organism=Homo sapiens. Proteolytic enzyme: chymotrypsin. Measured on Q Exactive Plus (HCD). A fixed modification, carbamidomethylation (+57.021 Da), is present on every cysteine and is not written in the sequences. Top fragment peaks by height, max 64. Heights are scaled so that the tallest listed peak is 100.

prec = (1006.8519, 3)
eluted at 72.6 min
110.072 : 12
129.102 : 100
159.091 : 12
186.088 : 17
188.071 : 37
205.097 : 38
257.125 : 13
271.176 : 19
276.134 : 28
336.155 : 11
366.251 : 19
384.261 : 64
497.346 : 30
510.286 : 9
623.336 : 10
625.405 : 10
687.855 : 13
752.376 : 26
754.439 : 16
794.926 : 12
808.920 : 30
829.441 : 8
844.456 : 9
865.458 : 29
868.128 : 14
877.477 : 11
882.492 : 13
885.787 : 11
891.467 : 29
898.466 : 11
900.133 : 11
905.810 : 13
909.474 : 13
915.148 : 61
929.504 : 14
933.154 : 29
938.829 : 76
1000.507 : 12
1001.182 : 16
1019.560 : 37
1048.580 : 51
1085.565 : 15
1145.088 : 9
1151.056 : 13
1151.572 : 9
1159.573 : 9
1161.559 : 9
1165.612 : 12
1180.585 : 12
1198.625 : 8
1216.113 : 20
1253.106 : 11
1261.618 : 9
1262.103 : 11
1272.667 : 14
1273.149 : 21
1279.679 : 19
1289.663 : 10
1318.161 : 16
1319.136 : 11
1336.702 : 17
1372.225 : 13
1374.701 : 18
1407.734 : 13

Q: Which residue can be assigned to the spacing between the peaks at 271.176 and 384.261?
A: The peaks are 113.085 apart, matching leucine or isoleucine (L/I) with residue mass 113.084.

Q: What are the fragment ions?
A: 205.097 = y1 +W, 276.134 = y2 +A, 1161.559 = y10, 1289.663 = y11 +K, 1000.507 = y17 2+, 1261.618 = y21 2+, 1318.161 = y22 2+ +I, 271.176 = b3 +AAK, 384.261 = b4 +L, 497.346 = b5 +I, 625.405 = b6 +Q, 754.439 = b7 +E, 1019.560 = b9 +QH, 510.286 = b9 2+, 623.336 = b11 2+ +PE, 1374.701 = b12 +E, 687.855 = b12 2+, 752.376 = b13 2+ +E, 808.920 = b14 2+ +L, 865.458 = b15 2+ +I, 929.504 = b16 2+ +K, 1165.612 = b20 2+, 1279.679 = b22 2+ +EV, 1336.702 = b23 2+ +N, 1372.225 = b24 2+ +A, 1407.734 = b25 2+ +A, 1253.106 = y21-NH3 2+, 366.251 = b4-H2O, 1001.182 = precursor-NH3 3+, 186.088 = NA internal, 257.125 = NAA internal, 110.072 = Imm-H, 159.091 = Imm-W

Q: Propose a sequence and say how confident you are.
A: AAKLIQEQHPEEELIKTKQDEVNAAW - 0.99

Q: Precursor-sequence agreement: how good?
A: Calculated m/z 1006.8559 implies an error of -4.0 ppm.